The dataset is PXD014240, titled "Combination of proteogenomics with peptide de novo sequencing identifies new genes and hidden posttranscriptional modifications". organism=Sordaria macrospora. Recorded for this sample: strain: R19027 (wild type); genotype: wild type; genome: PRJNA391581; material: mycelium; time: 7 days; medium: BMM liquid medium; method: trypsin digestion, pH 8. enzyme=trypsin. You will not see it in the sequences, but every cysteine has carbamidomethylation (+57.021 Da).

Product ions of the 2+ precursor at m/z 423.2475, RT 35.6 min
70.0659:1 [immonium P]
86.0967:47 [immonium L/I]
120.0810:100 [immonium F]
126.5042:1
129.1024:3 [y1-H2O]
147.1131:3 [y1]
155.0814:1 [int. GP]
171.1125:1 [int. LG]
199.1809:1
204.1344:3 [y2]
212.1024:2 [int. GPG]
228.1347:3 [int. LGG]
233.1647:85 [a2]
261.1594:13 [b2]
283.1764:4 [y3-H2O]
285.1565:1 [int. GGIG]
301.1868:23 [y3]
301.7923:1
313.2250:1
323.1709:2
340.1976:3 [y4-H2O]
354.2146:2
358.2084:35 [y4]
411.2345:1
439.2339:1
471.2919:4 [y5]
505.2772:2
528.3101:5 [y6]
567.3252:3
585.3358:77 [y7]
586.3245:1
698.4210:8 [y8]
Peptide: FLGGIGPGK (high)
Modified residues: none | Precursor mass error: -0.3 ppm | Share of listed intensity explained: 96% | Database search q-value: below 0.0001 | Protein: Hikeshi-like domain-containing protein (SMACR_03805, A0A8S9A0E3) | Neutral mass: 844.480 Da | Residues the ladder does not order: none